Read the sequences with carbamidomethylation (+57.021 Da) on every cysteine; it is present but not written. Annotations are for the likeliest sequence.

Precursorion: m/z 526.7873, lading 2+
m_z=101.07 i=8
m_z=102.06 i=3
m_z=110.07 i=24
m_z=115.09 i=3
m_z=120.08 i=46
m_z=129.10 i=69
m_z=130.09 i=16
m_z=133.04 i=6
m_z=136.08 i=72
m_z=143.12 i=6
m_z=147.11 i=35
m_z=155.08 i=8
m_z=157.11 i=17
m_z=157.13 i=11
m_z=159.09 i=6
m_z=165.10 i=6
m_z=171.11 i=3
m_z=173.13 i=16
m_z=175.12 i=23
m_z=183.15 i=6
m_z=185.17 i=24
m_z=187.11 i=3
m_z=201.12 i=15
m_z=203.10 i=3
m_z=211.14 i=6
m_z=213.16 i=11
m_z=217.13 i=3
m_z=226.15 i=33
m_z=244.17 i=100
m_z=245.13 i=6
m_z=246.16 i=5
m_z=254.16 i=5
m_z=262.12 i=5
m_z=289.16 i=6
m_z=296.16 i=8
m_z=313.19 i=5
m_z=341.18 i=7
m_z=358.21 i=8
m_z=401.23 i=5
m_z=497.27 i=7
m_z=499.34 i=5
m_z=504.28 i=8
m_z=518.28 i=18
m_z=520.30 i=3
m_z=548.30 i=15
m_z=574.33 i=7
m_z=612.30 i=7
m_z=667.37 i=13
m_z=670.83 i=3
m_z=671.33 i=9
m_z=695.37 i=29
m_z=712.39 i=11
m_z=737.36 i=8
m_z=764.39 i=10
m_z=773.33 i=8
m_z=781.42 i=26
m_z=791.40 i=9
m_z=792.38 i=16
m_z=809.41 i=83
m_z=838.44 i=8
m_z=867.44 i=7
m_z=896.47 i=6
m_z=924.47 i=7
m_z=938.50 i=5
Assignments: 147.11 (y1 +K), 244.17 (y2 +P), 358.21 (y3 +N), 896.47 (y7), 254.16 (b2 +RP), 401.23 (b3 +F), 548.30 (b4 +F), 695.37 (b5 +F), 809.41 (b6 +N), 129.10 (y1-H2O), 130.09 (y1-NH3), 226.15 (y2-H2O), 341.18 (y3-NH3), 791.40 (b6-H2O), 792.38 (b6-NH3), 520.30 (a4), 667.37 (a5), 781.42 (a6), 518.28 (p-NH3^2+), 217.13 (int. PF-CO), 245.13 (int. PF), 262.12 (int. FN), 120.08 (F immonium)
Candidates: {"RPFFFNPK": "very high"}
Calculated monoisotopic mass: 1051.5603 Da | Cleavages seen: 7 of 7 | Protein match: Clusterin (CLU, A0ABI7ZKA1) | Position in protein: 225-232 | Protein's organism: Felis catus | Neutral mass: 1051.560 Da

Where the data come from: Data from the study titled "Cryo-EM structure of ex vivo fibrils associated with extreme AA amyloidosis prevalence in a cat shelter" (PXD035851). The sample comes from Felis catus. The sample: strain: domestic short hair; material: kidney; health: AA amyloidosis with renal failure; setting: animal shelter. The proteins had been digested by trypsin. Fragment spectra were generated by HCD and measured on Q Exactive.